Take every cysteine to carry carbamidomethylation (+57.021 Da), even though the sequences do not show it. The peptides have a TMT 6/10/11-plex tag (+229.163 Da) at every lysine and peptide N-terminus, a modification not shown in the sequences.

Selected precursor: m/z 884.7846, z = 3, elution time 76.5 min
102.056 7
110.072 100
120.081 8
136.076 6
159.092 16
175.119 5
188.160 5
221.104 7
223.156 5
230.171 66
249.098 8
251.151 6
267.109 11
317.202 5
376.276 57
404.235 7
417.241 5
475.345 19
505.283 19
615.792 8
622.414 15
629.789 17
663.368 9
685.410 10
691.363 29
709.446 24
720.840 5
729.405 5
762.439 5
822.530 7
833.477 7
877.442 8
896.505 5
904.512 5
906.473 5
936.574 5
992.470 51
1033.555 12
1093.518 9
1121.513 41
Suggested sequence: SSTWWDEHLSEENLSFVK
Certainty: high
Monoisotopic mass: 2651.3273 Da | Error: +1.7 ppm | Share of listed intensity explained: 86% | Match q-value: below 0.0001 | Source protein: Large ribosomal subunit protein uL3m (Mrpl3, Q99N95) | Residues: 45-62 | Species: Mus musculus | Order not shown by the fragments: L9-E12
Interpreted peaks:
ion	m/z
E immonium	102.056
H immonium	110.072
F immonium	120.081
W immonium	159.092
internal-HL-CO	223.156
cleaved tag	230.171
internal-EH-H2O	249.098
internal-HL	251.151
internal-EH	267.109
b_1	317.202
y_1	376.276
b_2	404.235
y_2	475.345
b_3	505.283
y_3	622.414
b_8 2+	629.789
a_4	663.368
b_4	691.363
y_4	709.446
b_10-H2O 2+	720.840
y_5	822.530
b_5	877.442
y_6	936.574
b_6	992.470
a_7	1093.518
b_7	1121.513
Probably mixed in: VVYGGGAAEISCALAVSQEADK/3 at m/z 885.14, with b_6 762.439, b_7 833.477, b_8 904.512, y_6 906.473, b_9 1033.555

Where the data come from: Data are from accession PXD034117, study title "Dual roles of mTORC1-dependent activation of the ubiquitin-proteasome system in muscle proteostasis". Organism(s): Mus musculus. Conditions of this sample: material: skeletal muscle. The protease here was trypsin. MS/MS acquired on Q Exactive HF.